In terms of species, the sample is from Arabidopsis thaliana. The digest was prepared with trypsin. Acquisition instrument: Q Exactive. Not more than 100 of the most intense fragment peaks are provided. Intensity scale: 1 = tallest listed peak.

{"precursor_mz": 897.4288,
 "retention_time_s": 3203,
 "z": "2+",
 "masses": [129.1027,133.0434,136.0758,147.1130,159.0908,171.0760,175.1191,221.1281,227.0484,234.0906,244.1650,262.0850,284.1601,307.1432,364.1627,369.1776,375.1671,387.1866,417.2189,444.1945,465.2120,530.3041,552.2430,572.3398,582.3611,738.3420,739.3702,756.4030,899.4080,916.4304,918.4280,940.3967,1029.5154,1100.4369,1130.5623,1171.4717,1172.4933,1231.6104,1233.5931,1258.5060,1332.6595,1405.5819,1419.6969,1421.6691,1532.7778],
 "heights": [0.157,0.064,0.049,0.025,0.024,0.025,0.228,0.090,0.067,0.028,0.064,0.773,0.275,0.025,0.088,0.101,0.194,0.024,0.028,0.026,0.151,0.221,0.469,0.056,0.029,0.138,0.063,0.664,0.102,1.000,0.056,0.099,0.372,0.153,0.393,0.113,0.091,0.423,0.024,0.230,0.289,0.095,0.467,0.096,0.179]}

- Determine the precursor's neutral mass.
  1792.843 Da, calculated as (m/z − 1.00728) × 2.

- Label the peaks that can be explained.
  133.0434	imm. C(cam)
175.1191	y1
234.0906	a2
262.0850	b2
375.1671	b3
417.2189	y3
444.1945	b4-H2O
530.3041	y4
739.3702	y6-NH3
756.4030	y6
899.4080	y7-NH3
916.4304	y7
1029.5154	y8
1130.5623	y9
1231.6104	y10
1332.6595	y11
1419.6969	y12
1532.7778	y13

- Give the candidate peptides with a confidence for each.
  - TC(cam)LSTTTIC(cam)PELNQR, probability 99%

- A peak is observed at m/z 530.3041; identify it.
  The peak at m/z 530.3041 comes from y4, that is, the last 4 residues (LNQR), charge 1+.